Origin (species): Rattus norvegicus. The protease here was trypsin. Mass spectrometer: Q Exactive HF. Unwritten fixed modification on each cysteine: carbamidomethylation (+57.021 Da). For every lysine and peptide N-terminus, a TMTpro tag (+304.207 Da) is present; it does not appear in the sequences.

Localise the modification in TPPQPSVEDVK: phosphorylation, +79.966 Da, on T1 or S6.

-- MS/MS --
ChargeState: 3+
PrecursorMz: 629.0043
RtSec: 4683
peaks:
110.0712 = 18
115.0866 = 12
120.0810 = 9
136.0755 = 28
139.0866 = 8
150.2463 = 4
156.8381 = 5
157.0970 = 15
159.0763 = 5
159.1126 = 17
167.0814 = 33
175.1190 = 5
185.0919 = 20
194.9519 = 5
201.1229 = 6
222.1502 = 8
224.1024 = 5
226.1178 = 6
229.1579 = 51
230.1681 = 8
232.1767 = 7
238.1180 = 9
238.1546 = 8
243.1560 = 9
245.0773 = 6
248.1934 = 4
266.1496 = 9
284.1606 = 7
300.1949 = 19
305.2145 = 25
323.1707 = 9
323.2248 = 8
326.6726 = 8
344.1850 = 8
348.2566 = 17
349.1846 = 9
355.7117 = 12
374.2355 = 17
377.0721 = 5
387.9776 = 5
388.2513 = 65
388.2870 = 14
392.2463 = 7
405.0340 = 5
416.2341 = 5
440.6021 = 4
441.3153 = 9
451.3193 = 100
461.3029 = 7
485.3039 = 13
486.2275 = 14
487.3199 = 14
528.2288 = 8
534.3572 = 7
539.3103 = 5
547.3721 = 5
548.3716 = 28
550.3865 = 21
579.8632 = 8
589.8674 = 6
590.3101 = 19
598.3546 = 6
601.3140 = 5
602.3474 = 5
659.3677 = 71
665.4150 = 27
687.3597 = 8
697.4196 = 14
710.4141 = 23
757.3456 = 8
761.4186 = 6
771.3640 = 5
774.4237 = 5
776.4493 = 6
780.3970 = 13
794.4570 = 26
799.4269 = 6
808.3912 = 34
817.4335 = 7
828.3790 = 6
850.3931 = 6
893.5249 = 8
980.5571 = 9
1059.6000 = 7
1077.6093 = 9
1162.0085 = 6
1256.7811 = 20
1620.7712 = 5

The location is T1: T[Phospho]PPQPSVEDVK. A modification at T1 accounts for b1 at 486.2275, b4 at 808.3912 and y7 at 1077.6093, whereas one at S6 does not.

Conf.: very high
Peak annotations:
266.1496 → internal PSV-H2O
284.1606 → internal PSV
305.2145 → cleaved tag
323.1707 → internal PPQ
451.3193 → y1
485.3039 → b2-H3PO4
486.2275 → b1
528.2288 → internal PSVED
539.3103 → y7++
550.3865 → y2
665.4150 → y3
710.4141 → b4-H3PO4
776.4493 → y4-H2O
780.3970 → a4
794.4570 → y4
808.3912 → b4
893.5249 → y5
980.5571 → y6
1059.6000 → y7-H2O
1077.6093 → y7